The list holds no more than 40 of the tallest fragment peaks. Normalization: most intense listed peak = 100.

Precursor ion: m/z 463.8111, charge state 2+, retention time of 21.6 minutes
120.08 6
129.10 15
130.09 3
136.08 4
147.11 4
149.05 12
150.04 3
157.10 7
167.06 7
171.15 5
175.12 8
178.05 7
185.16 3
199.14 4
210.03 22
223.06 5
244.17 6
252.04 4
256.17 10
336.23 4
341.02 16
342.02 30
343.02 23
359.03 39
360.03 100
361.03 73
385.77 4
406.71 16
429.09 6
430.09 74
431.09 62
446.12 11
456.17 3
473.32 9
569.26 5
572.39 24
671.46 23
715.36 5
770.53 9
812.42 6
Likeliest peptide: GVVVVIK(cam)R
ID confidence: 0.75
Neutral mass: 925.608 Da
Labelled peaks: 572.39: y4, 671.46: y5, 129.10: a2, 256.17: b3, 770.53: y6, 473.32: y3, 175.12: y1, 157.10: b2, 385.77: y6++, 336.23: y5++

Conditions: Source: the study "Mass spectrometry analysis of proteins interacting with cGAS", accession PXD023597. Material from Homo sapiens was analysed. Recorded for this sample: strain: HEK293A; material: cell lysate immunoprecipitate; extract: S-protein agarose pull-down, SDS-PAGE gel slices, trypsin digest. For digestion, trypsin was used. The mass spectrometer used was LTQ Orbitrap Elite, with HCD as the fragmentation method.